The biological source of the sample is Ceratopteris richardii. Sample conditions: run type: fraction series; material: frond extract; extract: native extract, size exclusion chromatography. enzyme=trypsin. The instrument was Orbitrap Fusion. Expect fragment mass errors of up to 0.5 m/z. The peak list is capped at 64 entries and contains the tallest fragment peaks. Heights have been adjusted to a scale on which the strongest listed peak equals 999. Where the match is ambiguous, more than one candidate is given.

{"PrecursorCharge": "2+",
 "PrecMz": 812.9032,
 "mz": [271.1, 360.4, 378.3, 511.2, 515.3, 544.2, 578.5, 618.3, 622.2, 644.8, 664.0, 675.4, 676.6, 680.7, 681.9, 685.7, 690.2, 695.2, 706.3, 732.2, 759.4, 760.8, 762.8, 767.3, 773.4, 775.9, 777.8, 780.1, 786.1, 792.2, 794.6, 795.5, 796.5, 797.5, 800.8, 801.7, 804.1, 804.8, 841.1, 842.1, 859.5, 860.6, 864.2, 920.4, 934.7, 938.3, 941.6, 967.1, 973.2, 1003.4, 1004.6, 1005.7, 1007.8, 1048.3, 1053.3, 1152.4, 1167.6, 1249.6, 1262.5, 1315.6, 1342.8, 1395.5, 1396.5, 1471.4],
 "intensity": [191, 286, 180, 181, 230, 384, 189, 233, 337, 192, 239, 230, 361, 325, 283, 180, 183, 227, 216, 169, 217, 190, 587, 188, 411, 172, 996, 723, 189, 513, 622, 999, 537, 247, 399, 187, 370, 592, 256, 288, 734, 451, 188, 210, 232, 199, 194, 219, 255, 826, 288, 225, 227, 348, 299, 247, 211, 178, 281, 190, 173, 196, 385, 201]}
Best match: TQDNYGSPAFALVNK, 99%
Mods: none; Elemental formula: C72H109N19O24; Calculated mass: 1623.7893 Da; Precursor error: +1.6 ppm; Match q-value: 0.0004; Protein: Uncharacterized protein (KP509_30G019500, A0A8T2R177); Taxon: Ceratopteris richardii; Precursor neutral mass: 1623.792 Da
Fragment ions:
y3 360.4
y5 544.2
y8 859.5
y10 1003.4
y13 1395.5
b5 622.2
b11 1152.4
y14++ or y7 762.8
parent-H2O++ 804.1
parent-NH3++ 804.8
y8 13C 860.6
y10 13C 1004.6